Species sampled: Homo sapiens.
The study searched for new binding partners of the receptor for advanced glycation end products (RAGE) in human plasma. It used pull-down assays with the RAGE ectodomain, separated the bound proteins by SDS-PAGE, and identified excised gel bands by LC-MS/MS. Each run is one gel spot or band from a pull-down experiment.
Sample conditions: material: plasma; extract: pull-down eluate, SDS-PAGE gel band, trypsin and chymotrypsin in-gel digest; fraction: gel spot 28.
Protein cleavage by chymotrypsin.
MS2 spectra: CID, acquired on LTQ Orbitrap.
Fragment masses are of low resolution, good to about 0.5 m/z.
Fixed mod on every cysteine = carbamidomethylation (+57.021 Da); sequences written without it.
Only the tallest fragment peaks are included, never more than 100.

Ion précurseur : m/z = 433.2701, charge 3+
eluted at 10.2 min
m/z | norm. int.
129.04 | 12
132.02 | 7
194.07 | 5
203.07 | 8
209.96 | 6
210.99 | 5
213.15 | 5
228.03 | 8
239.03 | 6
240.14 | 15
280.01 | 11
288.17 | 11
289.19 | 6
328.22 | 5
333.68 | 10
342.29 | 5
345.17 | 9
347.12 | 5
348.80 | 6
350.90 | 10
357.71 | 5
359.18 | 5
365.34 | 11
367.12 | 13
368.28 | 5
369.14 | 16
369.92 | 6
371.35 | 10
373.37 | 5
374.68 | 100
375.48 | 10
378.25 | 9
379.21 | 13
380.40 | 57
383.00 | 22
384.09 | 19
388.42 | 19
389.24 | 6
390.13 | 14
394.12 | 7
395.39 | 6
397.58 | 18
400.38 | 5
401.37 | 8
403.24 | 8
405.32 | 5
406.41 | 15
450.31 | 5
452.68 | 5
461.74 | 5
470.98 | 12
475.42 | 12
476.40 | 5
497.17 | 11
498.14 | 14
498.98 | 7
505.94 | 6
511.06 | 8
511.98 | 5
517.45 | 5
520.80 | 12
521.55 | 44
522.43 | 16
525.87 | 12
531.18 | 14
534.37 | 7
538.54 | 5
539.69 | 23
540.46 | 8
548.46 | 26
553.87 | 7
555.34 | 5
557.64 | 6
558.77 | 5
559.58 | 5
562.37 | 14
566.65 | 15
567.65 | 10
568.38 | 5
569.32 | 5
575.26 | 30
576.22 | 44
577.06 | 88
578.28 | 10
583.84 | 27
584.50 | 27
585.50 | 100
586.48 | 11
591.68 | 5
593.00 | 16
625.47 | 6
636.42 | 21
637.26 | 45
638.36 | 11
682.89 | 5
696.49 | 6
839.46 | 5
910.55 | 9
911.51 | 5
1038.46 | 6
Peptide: KQTISRPKGVAL
Probability: 99%
Error: +0.5 ppm | Intensity explained: 23% | Backbone bonds with an ion: 9 of 11 | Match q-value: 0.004 | Observed mass: 1296.788 Da | Order taken from the database: I4-S5, G9-V10
Peak annotations: y1 = 132.02 | y2 = 203.07 | y4 = 359.18 | y9²⁺ = 470.98 | y10²⁺ = 521.55 | y11²⁺ = 585.50 | b2²⁺ = 129.04 | b5²⁺ = 280.01 | b6²⁺ = 357.71 | b7²⁺ = 406.41 | b10²⁺ = 548.46 | b11²⁺ = 583.84 | b2-NH3 = 240.14 | b11-H2O²⁺ or b11-NH3²⁺ = 575.26